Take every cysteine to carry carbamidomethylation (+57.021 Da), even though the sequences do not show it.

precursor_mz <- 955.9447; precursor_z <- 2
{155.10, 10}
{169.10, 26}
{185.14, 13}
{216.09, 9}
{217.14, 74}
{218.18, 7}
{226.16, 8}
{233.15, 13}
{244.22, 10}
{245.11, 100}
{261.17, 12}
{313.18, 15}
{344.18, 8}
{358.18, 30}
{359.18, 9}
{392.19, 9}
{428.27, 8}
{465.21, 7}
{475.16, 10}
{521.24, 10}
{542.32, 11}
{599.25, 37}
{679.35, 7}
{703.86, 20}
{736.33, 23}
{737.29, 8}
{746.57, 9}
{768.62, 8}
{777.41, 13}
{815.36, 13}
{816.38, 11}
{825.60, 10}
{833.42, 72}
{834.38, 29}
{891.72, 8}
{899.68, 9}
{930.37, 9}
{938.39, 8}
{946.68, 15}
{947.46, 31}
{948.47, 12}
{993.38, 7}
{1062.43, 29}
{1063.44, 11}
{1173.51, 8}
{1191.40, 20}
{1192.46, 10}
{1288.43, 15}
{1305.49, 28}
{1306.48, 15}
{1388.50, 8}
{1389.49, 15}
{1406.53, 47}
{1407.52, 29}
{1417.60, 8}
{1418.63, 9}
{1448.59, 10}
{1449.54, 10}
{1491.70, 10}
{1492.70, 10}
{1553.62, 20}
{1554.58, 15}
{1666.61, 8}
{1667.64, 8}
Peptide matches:
1. IMLFTNEDNPHGNDSAK(+8.01) 0.99
Modifications: a heavy SILAC label on K17
Monoisotopic mass: 1909.8720 Da
Intensity explained: 75%
Cleavages seen: 16 of 16
Species: Homo sapiens
Precursor neutral mass: 1909.875 Da
Order not shown by the fragments: none
Ions assigned: y1 (155.10); a2 (217.14); y2 (226.16); b2 (245.11); y3 (313.18); b3 (358.18); b3 iso1 (359.18); y4 (428.27); y9-H2O^2 (465.21); y5 (542.32); y6 (599.25); y13^2 (703.86); y7 (736.33); y7 iso1 (737.29); y14^2 (777.41); y8-H2O (815.36); y8 (833.42); y8 iso1 (834.38); y16^2 (899.68); y9-NH3 (930.37); y9 (947.46); y9 iso1 (948.47); y10 (1062.43); y10 iso1 (1063.44); y11-H2O (1173.51); y11 (1191.40); y11 iso1 (1192.46); y12-NH3 (1288.43); y12 (1305.49); y12 iso1 (1306.48); y13-H2O (1388.50); y13-NH3 (1389.49); y13 (1406.53); y13 iso1 (1407.52); y14 (1553.62); y14 iso1 (1554.58); y15 (1666.61)

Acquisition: The biological material was derived from Homo sapiens. Which instrument? Orbitrap Fusion. Expect fragment mass errors of up to 0.5 m/z.